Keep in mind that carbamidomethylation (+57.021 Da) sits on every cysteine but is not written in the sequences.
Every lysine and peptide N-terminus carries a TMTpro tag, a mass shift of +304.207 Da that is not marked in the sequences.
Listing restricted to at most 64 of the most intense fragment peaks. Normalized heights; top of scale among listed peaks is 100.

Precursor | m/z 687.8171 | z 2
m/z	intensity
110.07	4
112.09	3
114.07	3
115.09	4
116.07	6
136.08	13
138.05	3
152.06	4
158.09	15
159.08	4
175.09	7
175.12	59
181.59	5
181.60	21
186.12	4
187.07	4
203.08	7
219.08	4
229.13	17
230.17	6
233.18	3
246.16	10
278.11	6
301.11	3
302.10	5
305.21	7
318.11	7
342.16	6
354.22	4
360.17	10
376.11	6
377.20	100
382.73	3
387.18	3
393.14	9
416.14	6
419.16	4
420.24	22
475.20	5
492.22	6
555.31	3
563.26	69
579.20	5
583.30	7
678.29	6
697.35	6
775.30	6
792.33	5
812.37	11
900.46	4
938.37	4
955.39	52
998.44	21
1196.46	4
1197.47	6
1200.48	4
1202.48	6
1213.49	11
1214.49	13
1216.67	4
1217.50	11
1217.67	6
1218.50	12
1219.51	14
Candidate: DYNDADMAR
Assignment confidence: high
PTMs: only the fixed ones
Theoretical neutral mass: 1373.6206 Da
Mass error: -0.7 ppm
Share of listed intensity explained: 73%
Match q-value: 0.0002
Protein match: LRP chaperone MESD (Mesd, Q9ERE7)
Observed mass: 1373.620 Da
Order taken from the database: none
Fragment assignments:
  112.09 immonium R-NH3
  136.08 immonium Y
  158.09 y1-NH3
  159.08 internal DA-CO
  175.09 internal MA-CO
  175.12 y1
  187.07 internal DA
  203.08 internal MA
  229.13 y2-NH3
  246.16 y2
  278.11 internal YN
  301.11 internal NDA
  302.10 internal DAD
  305.21 intact tag
  318.11 internal ADM
  360.17 y3-NH3
  377.20 y3
  393.14 internal YND
  416.14 internal NDAD
  420.24 b1
  475.20 y4-NH3
  492.22 y4
  555.31 a2
  563.26 y5
  583.30 b2
  678.29 y6
  697.35 b3
  775.30 y7-NH3
  792.33 y7
  812.37 b4
  938.37 y8-NH3
  955.39 y8
  998.44 b6

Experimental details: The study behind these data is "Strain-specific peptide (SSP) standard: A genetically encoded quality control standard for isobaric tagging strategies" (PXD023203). The material is from Mus musculus. The sample: material: liver; mixed channels: liver from 8 mouse strains (129S1/SvImJ, A/J, C57BL/6J, CAST/EiJ, NOD/ShiLtJ, NZO/HlLtJ, PWK/PhJ, WSB/EiJ). Enzyme used for proteolysis: trypsin. How were the spectra acquired? On Orbitrap Eclipse, using HCD.